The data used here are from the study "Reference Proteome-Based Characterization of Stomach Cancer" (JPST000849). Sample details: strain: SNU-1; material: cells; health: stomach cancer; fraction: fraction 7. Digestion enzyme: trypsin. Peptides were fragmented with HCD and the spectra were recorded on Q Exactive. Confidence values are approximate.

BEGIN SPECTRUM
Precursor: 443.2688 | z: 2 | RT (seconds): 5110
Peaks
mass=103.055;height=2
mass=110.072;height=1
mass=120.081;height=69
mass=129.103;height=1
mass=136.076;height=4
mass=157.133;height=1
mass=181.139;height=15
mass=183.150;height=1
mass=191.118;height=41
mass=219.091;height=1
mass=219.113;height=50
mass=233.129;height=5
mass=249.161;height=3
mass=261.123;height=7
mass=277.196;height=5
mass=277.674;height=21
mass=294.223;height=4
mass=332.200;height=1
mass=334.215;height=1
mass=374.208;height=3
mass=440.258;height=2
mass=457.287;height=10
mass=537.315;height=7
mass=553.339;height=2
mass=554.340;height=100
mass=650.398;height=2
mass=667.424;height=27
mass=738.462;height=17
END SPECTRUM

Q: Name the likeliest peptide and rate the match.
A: FALPYIR[Label:13C(6)] [0.99]

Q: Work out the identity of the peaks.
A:
m/z 120.081: imm(F)
m/z 136.076: imm(Y)
m/z 181.139: y1
m/z 191.118: a2
m/z 219.113: b2
m/z 233.129: internal-PY-CO
m/z 261.123: internal-PY
m/z 277.196: y2-NH3
m/z 277.674: y4^2
m/z 294.223: y2
m/z 332.200: b3
m/z 334.215: y5^2
m/z 374.208: internal-LPY
m/z 440.258: y3-NH3
m/z 457.287: y3
m/z 537.315: y4-NH3
m/z 554.340: y4
m/z 650.398: y5-NH3
m/z 667.424: y5
m/z 738.462: y6

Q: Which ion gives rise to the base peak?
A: That's y4 at m/z 554.340, in other words the last 4 residues (PYIR), charge 1+.

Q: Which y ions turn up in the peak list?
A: y1, y2, y3, y4, y5 and y6.